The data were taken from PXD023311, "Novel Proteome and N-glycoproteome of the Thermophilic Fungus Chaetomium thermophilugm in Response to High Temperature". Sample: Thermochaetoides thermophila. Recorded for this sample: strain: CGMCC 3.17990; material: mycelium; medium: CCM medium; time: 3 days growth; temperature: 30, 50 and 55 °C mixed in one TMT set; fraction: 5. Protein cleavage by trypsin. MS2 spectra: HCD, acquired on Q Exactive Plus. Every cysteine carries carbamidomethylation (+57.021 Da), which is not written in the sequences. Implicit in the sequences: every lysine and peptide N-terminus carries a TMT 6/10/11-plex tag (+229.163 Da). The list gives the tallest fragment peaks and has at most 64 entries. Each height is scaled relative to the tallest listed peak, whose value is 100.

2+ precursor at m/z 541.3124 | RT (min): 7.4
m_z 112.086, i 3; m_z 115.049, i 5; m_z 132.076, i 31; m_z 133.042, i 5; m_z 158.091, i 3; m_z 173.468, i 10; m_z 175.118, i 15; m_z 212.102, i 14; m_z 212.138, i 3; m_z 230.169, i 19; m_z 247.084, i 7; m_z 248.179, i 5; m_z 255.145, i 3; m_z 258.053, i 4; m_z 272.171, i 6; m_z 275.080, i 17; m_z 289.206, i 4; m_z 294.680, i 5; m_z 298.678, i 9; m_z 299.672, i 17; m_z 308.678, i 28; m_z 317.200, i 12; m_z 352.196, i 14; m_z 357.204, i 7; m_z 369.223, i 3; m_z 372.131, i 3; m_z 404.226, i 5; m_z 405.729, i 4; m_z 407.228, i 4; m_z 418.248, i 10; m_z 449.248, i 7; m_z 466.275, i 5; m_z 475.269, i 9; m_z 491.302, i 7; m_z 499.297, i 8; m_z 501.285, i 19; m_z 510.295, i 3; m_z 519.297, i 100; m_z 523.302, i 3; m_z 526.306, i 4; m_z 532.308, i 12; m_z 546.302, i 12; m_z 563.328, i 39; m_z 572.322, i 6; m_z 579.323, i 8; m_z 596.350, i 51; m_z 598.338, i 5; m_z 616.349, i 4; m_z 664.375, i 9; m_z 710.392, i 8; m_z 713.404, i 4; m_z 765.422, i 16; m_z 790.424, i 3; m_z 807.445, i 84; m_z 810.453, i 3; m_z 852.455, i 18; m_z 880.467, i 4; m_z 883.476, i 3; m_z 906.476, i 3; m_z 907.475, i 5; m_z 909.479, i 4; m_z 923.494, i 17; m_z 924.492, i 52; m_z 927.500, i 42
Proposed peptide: STTPPPPR
Match confidence: 0.99
Modified residues: only the fixed ones; Molecular formula: C45[13C]4H81N12[15N]O14; Cleavages seen: 7 of 7; Observed mass: 1080.610 Da; Order not fixed by the main ion series: none
Fragment ions:
m_z 112.086, i 3, ann immonium R-NH3; m_z 115.049, i 5, ann n/a; m_z 132.076, i 31, ann n/a; m_z 133.042, i 5, ann n/a; m_z 158.091, i 3, ann y(1)-NH3; m_z 173.468, i 10, ann n/a; m_z 175.118, i 15, ann y(1); m_z 212.102, i 14, ann n/a; m_z 212.138, i 3, ann n/a; m_z 230.169, i 19, ann intact tag; m_z 247.084, i 7, ann n/a; m_z 248.179, i 5, ann n/a; m_z 255.145, i 3, ann y(2)-NH3; m_z 258.053, i 4, ann n/a; m_z 272.171, i 6, ann y(2); m_z 275.080, i 17, ann n/a; m_z 289.206, i 4, ann a(1); m_z 294.680, i 5, ann n/a; m_z 298.678, i 9, ann n/a; m_z 299.672, i 17, ann n/a; m_z 308.678, i 28, ann n/a; m_z 317.200, i 12, ann b(1); m_z 352.196, i 14, ann y(3)-NH3; m_z 357.204, i 7, ann n/a; m_z 369.223, i 3, ann y(3); m_z 372.131, i 3, ann n/a; m_z 404.226, i 5, ann n/a; m_z 405.729, i 4, ann n/a; m_z 407.228, i 4, ann n/a; m_z 418.248, i 10, ann b(2); m_z 449.248, i 7, ann y(4)-NH3; m_z 466.275, i 5, ann y(4); m_z 475.269, i 9, ann n/a; m_z 491.302, i 7, ann a(3); m_z 499.297, i 8, ann n/a; m_z 501.285, i 19, ann b(3)-H2O; m_z 510.295, i 3, ann n/a; m_z 519.297, i 100, ann b(3); m_z 523.302, i 3, ann n/a; m_z 526.306, i 4, ann n/a; m_z 532.308, i 12, ann precursor-H2O²⁺; m_z 546.302, i 12, ann y(5)-NH3; m_z 563.328, i 39, ann y(5); m_z 572.322, i 6, ann n/a; m_z 579.323, i 8, ann n/a; m_z 596.350, i 51, ann n/a; m_z 598.338, i 5, ann b(4)-H2O; m_z 616.349, i 4, ann b(4); m_z 664.375, i 9, ann y(6); m_z 710.392, i 8, ann n/a; m_z 713.404, i 4, ann b(5); m_z 765.422, i 16, ann y(7); m_z 790.424, i 3, ann n/a; m_z 807.445, i 84, ann n/a; m_z 810.453, i 3, ann b(6); m_z 852.455, i 18, ann n/a; m_z 880.467, i 4, ann n/a; m_z 883.476, i 3, ann n/a; m_z 906.476, i 3, ann n/a; m_z 907.475, i 5, ann n/a; m_z 909.479, i 4, ann n/a; m_z 923.494, i 17, ann n/a; m_z 924.492, i 52, ann n/a; m_z 927.500, i 42, ann n/a